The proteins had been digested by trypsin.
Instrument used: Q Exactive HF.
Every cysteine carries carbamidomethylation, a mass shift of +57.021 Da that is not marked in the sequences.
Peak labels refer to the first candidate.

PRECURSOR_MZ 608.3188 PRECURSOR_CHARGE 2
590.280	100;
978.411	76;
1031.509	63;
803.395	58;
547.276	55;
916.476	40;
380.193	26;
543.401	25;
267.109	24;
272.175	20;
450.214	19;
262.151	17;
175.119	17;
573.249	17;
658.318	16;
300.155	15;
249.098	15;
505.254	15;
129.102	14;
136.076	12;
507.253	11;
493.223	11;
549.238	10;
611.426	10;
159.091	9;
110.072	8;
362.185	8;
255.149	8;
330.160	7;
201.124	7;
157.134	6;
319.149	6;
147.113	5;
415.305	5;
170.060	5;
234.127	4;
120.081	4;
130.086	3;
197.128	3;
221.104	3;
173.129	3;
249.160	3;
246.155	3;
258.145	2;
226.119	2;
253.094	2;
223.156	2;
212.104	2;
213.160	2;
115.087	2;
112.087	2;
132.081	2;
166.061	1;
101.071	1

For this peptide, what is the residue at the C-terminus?
Arginine, R.

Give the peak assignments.
y1 +R	175.12
y2 +S	262.15
y5 +GLD	547.28
y7 +QQ	803.40
y8 +I	916.48
y9 +D	1031.51
b3 +IAD	300.16
y6-17	658.32
y9-18(2+)	507.25
a2	157.13
immonium Q	101.07
immonium R-17	112.09

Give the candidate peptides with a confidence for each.
1. IADIQQGLDSR, 99%

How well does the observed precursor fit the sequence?
Expected m/z 608.3200; deviation -2.0 ppm.